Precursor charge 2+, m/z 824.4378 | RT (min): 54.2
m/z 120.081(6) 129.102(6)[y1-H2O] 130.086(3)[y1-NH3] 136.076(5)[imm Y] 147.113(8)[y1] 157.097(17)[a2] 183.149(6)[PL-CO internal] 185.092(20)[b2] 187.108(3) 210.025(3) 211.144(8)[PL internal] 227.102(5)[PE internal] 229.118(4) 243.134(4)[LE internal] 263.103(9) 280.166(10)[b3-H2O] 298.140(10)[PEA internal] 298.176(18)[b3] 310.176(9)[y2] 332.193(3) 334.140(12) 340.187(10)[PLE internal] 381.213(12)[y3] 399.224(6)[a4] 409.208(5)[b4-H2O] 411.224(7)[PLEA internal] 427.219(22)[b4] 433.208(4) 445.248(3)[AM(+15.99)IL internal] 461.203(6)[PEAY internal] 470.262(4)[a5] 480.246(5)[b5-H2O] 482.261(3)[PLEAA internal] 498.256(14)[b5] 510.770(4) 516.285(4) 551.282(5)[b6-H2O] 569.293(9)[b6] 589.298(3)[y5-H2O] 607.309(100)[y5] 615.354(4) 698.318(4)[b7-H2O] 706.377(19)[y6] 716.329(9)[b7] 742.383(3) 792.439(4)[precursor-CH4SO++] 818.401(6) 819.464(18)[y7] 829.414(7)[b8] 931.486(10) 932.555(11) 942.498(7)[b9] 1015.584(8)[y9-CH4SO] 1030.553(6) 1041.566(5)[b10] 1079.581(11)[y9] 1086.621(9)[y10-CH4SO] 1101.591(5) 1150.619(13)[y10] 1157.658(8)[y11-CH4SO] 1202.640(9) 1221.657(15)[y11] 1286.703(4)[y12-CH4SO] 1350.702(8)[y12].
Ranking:
* SPLEAAM(+15.99)ILVPEAYK, probability 0.99
PTMs: oxidation on M7
Formula: C75H122N16O23S
Precursor error: +1.3 ppm
Matched intensity: 82%
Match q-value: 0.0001
Protein: Ferredoxin-dependent glutamate synthase 2 (gltS, P55038)
Protein positions: 323-337
Measured neutral mass: 1646.861 Da
Order not shown by the fragments: S1-P2, P11-E12

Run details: Organism: Synechocystis sp. PCC 6803 substr. GT-I. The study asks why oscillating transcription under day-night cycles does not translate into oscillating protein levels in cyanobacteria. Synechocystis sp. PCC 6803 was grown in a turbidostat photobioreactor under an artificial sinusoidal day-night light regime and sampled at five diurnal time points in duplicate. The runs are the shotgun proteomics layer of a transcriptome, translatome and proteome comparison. Sample details: strain: PCC 6803 substrain GT-I; material: cells; medium: BG-11; setting: turbidostat photobioreactor, artificial day-night light regime, 7% CO2. Protease used: trypsin. Mass spectrometer Q Exactive HF, fragmentation HCD.